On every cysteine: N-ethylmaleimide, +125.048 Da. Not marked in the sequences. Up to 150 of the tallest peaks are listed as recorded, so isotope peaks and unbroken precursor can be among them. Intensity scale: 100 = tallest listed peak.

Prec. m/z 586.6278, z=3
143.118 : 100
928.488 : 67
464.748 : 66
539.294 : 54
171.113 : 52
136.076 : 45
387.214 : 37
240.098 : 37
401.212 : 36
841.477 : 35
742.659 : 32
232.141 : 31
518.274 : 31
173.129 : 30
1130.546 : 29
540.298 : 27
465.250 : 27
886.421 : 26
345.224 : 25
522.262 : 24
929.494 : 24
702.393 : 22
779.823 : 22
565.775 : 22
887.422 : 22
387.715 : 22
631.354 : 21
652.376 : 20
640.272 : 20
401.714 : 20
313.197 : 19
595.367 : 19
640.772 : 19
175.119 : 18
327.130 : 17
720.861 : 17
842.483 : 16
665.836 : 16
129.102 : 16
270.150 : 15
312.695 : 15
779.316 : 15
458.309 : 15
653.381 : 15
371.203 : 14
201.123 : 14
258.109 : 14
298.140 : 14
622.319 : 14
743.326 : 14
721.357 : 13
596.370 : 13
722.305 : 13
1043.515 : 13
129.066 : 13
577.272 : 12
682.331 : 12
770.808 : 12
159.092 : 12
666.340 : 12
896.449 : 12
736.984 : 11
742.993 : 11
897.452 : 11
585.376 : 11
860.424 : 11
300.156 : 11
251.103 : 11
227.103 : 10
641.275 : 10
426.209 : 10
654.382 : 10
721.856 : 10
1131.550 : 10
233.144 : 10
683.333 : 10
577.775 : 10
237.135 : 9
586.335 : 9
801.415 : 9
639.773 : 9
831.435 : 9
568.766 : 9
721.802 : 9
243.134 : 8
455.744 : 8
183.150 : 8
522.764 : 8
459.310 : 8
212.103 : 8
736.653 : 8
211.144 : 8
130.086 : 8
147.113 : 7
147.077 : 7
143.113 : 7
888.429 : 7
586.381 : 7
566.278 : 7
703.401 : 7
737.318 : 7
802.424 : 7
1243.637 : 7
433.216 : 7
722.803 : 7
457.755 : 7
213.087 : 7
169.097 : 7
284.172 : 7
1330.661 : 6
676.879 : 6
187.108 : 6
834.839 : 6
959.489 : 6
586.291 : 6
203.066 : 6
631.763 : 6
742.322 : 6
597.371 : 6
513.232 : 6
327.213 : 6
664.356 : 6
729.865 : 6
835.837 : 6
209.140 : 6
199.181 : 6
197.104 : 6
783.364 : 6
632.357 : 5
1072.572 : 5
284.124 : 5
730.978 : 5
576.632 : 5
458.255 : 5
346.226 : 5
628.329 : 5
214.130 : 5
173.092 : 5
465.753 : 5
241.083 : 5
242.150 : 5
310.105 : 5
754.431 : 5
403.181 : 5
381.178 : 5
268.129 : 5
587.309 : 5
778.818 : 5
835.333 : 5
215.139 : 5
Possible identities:
1. GLEQSLSDPEAIFSHK, secure
Formula: C77H120N20O27; Cleavages seen: 14 of 15; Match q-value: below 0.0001; Observed mass: 1756.862 Da; Order not shown by the fragments: G1-L2
Assignments: y1-H2O 129.102; y1-NH3 130.086; a2 143.118; y1 147.113; b2 171.113; y2 284.172; internal PEA 298.140; b3 300.156; y3 371.203; internal SLSD 403.181; y8-H2O++ 455.744; y8++ 464.748; y8++ M+1 465.250; y8++ M+2 465.753; y4 518.274; y9++ 522.262; y9++ M+1 522.764; y10++ 565.775; y10++ M+1 566.278; y11++ 622.319; b6 628.329; y5 631.354; y5 M+1 632.357; y12++ 665.836; y12++ M+1 666.340; y6 702.393; y6 M+1 703.401; y13-H2O++ 720.861; y13-H2O++ M+1 721.357; y13-H2O++ M+2 721.856; y13++ 729.865; y7 831.435; y8 928.488; y8 M+1 929.494; y9 1043.515; y10 1130.546; y10 M+1 1131.550; y11 1243.637; y12 1330.661

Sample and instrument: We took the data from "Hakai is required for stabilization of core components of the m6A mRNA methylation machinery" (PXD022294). Taxon: Drosophila melanogaster. Sample details: strain: S2R+; material: cells; genotype: control knockdown (lacZ dsRNA). The digestion used trypsin. Recorded with HCD fragmentation (instrument: Q Exactive Plus).